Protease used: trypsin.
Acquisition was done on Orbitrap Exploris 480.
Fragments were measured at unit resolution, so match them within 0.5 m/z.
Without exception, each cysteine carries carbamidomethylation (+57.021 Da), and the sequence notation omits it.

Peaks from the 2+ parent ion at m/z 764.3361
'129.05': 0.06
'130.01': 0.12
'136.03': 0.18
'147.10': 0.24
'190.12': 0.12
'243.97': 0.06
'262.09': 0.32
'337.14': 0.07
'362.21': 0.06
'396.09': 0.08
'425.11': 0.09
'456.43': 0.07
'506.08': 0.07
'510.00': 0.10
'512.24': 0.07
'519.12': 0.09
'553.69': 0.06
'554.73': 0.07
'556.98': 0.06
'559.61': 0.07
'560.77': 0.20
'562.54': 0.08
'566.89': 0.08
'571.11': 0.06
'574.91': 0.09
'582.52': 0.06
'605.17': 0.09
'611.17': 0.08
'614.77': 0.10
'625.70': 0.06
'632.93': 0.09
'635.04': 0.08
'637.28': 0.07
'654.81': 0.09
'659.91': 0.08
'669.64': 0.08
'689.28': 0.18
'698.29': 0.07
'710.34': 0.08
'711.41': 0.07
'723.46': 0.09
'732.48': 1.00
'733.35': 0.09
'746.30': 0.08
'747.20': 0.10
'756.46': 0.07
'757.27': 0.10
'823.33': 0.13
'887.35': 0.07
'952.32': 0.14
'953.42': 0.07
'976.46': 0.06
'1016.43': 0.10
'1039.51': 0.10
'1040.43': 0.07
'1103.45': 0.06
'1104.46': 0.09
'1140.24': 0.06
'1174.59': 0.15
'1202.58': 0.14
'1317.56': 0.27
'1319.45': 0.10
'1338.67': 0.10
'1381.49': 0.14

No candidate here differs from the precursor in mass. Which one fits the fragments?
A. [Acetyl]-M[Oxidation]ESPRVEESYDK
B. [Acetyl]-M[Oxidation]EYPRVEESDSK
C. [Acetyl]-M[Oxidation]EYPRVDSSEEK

Option A, [Acetyl]-M[Oxidation]ESPRVEESYDK.

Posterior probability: 0.99
Identified fragments: 129.05 is y1-H2O, 130.01 is y1-NH3, 136.03 is Imm-Y, 147.10 is y1, 190.12 is b1, 262.09 is y2, 425.11 is y3, 512.24 is y4, 605.17 is y10++, 887.35 is b7, 1016.43 is b8, 1103.45 is b9, 1104.46 is y9-H2O, 1338.67 is y11, 1381.49 is b11